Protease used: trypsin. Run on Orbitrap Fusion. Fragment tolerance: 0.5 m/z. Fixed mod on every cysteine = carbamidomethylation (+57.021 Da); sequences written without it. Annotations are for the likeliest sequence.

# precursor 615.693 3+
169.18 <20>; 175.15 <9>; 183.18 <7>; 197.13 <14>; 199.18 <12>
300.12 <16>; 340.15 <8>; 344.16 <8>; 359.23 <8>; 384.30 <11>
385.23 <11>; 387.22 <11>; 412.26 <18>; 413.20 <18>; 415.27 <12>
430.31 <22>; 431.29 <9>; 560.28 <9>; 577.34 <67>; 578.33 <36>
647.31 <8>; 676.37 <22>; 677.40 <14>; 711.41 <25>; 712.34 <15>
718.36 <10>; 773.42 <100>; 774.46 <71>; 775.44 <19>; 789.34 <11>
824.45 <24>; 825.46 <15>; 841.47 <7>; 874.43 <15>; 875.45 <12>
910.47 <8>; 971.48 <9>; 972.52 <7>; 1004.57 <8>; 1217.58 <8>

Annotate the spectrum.
* 175.15 = y1 +R
* 359.23 = y3 +IA
* 430.31 = y4 +A
* 577.34 = y5 +F
* 676.37 = y6 +V
* 773.42 = y7 +P
* 387.22 = y7²⁺
* 874.43 = y8 +T
* 412.26 = b4
* 711.41 = b7 +PSD
* 824.45 = b8 +L
* 971.48 = b9 +F
* 560.28 = y5-NH3
* 1004.57 = y9-NH3
* 384.30 = a4
* 413.20 = y4-NH3 or b8²⁺
* 712.34 = b7 isotope
* 825.46 = b8 isotope

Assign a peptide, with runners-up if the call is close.
1. KLGIPSDLFTPVFAIAR: very high, 99%

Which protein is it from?
Citrate synthase (Tery_1580, Q115G4), residues 326 to 342.

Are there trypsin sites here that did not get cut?
n = 1; after K1.